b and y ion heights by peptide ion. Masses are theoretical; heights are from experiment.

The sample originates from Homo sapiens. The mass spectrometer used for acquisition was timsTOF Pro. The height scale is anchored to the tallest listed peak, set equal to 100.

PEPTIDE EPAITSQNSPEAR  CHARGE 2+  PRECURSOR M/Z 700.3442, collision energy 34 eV
411.224/67.5 = b4+; 472.251/100.0 = y4+; 512.271/34.9 = b5+; 559.283/75.9 = y5+; 599.304/26.5 = b6+; 673.326/60.3 = y6+; 801.385/44.6 = y7+; 888.417/51.8 = y8+; 989.465/12.0 = y9+

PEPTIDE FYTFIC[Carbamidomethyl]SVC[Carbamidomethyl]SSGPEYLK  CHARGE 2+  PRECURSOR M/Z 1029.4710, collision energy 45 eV
260.197/31.7 = y2+; 311.139/54.9 = b2+; 412.187/100.0 = b3+; 423.260/29.5 = y3+; 552.303/45.1 = y4+; 559.255/45.5 = b4+; 649.356/31.2 = y5+; 672.339/42.0 = b5+; 706.377/27.2 = y6+; 793.409/25.0 = y7+;
832.370/38.8 = b6+; 880.441/60.7 = y8+; 919.402/5.4 = b7+; 1018.470/11.2 = b8+; 1040.472/47.8 = y9+; 1139.540/12.1 = y10+; 1178.501/12.5 = b9+; 1226.572/27.7 = y11+; 1386.603/15.2 = y12+; 1499.687/12.5 = y13+

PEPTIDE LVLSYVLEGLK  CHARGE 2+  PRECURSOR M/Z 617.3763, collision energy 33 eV
213.160/53.2 = b2+; 317.218/31.6 = y3+; 326.244/50.3 = b3+; 413.276/7.0 = b4+; 446.261/100.0 = y4+; 559.345/31.6 = y5+; 658.413/59.7 = y6+; 821.477/30.4 = y7+; 908.509/46.2 = y8+; 974.556/24.6 = b9+;
1021.593/59.1 = y9+; 1120.661/14.0 = y10+

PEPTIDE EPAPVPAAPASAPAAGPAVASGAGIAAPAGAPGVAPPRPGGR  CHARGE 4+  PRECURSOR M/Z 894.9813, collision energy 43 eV
227.103/25.1 = b2+; 289.162/44.3 = y3+; 404.233/44.3 = y8++; 630.352/14.4 = y14++; 662.351/56.3 = b7+; 678.878/57.5 = y15++; 714.397/100.0 = y16++; 733.388/38.3 = b8+; 736.421/6.6 = y7+; 749.916/34.7 = y17++;
806.458/52.7 = y18++; 807.458/37.7 = y8+; 834.968/33.5 = y19++; 870.487/43.7 = y20++; 898.998/38.9 = y21++; 901.478/38.9 = b10+; 942.514/35.9 = y22++; 978.032/53.3 = y23++; 1027.566/31.1 = y24++; 1059.547/32.9 = b12+;
1063.085/37.7 = y25++; 1111.611/37.1 = y26++; 1140.122/22.8 = y27++; 1156.600/6.6 = b13+; 1175.641/46.1 = y28++; 1211.159/21.0 = y29++; 1259.686/14.4 = y30++; 1259.697/41.3 = y14+; 1355.695/20.4 = b16+

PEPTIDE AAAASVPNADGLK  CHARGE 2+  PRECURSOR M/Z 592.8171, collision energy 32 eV
214.119/19.1 = b3+; 285.156/13.0 = b4+; 317.218/12.2 = y3+; 372.188/11.7 = b5+; 432.245/6.8 = y4+; 471.256/6.6 = b6+; 503.282/15.1 = y5+; 568.309/3.9 = b7+; 617.325/27.4 = y6+; 714.378/100.0 = y7+;
753.389/4.9 = b9+; 813.446/28.9 = y8+; 900.479/49.3 = y9+; 971.516/12.3 = y10+; 1042.553/16.2 = y11+